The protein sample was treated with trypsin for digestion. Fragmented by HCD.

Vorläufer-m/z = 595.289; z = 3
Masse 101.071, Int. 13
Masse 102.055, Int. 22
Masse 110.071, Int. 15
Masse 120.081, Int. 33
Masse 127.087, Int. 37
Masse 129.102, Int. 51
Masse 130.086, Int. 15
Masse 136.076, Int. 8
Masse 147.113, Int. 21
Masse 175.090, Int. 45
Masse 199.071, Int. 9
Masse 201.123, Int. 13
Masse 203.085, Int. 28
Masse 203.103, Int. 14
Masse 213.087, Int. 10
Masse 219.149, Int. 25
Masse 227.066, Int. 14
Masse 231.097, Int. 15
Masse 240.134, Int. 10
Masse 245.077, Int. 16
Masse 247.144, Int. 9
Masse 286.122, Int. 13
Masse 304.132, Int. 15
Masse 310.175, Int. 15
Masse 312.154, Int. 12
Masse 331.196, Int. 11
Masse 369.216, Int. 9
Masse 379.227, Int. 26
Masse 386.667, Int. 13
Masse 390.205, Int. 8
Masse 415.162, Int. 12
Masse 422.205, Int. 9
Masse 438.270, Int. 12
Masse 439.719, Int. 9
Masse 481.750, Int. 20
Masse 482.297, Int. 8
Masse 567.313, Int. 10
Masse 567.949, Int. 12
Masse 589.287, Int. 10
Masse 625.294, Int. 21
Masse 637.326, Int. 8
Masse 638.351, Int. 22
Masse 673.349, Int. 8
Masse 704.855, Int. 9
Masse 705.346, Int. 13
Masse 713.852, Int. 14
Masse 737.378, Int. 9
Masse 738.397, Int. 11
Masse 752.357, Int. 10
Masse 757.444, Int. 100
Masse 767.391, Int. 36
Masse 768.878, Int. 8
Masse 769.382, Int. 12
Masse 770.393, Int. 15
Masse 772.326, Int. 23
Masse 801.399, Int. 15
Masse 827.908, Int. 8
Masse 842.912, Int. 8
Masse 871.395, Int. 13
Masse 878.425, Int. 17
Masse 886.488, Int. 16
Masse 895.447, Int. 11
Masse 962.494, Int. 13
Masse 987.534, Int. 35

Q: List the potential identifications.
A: EDIERM[+15.9949]VQEAEKYK
Confidence: 99%
Other candidates: nothing close

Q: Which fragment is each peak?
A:
129.102	y1-H2O
767.391	y6
772.326	b6-H2O
102.055	a1
638.351	y5
147.113	y1
625.294	b5-H2O
878.425	y7-NH3
245.077	b2
770.393	y12(2+)
130.086	y1-NH3
310.175	y2
713.852	y11(2+)
227.066	b2-H2O
101.071	immonium Q
871.395	b7-H2O
386.667	b6-H2O(2+)
438.270	y3
895.447	y7
738.397	y12-CH4SO(2+)
567.313	y4
589.287	precursor-H2O(3+)
439.719	y7-NH3(2+)
136.076	immonium Y
827.908	y13(2+)
Looks chimeric with: AMTEPSALIEK [z=2] - b2 203.085, b3 304.132, y7 757.444, y8 886.488, y9 987.534